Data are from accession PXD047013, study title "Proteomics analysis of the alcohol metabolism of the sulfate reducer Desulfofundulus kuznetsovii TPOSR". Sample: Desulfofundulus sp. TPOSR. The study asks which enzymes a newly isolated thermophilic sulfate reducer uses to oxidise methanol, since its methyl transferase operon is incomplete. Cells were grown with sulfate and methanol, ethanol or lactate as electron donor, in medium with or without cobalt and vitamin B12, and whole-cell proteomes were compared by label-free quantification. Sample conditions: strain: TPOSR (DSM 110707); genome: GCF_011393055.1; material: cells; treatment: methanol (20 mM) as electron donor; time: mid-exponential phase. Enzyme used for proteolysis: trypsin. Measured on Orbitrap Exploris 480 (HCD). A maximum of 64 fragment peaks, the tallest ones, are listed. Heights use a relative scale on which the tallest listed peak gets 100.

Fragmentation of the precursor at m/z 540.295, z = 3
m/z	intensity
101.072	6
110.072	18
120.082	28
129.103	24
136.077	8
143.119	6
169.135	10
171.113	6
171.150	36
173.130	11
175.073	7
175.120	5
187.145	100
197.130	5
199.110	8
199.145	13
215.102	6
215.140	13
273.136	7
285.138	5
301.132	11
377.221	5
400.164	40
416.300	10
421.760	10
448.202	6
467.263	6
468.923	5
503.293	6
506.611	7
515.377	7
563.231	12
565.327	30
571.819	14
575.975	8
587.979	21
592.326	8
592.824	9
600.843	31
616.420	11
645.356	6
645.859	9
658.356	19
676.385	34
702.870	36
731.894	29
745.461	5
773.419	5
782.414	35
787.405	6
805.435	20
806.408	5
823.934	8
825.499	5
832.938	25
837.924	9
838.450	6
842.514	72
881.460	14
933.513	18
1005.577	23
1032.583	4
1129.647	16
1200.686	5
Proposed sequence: TIDFHYPETVKLR
Estimated confidence: high
PTMs: none
Elemental formula: C75H115N19O21
Theoretical neutral mass: 1617.8515 Da
Observed mass: 1617.863 Da
Peaks accounted for:
101.072	6	?
110.072	18	imm H
120.082	28	imm F
129.103	24	?
136.077	8	imm Y
143.119	6	?
169.135	10	?
171.113	6	?
171.150	36	?
173.130	11	?
175.073	7	?
175.120	5	y1
187.145	100	a2
197.130	5	b2-H2O
199.110	8	?
199.145	13	?
215.102	6	?
215.140	13	b2
273.136	7	?
285.138	5	?
301.132	11	?
377.221	5	?
400.164	40	internal DFH
416.300	10	y3
421.760	10	y7++
448.202	6	internal FHY
467.263	6	?
468.923	5	?
503.293	6	y8++
506.611	7	y12+++
515.377	7	?
563.231	12	internal DFHY
565.327	30	?
571.819	14	y9++
575.975	8	?
587.979	21	?
592.326	8	?
592.824	9	?
600.843	31	?
616.420	11	y5
645.356	6	y10++
645.859	9	y10++ isotope
658.356	19	?
676.385	34	?
702.870	36	y11++
731.894	29	?
745.461	5	y6
773.419	5	?
782.414	35	?
787.405	6	?
805.435	20	?
806.408	5	?
823.934	8	?
825.499	5	?
832.938	25	?
837.924	9	?
838.450	6	?
842.514	72	y7
881.460	14	?
933.513	18	?
1005.577	23	y8
1032.583	4	?
1129.647	16	?
1200.686	5	?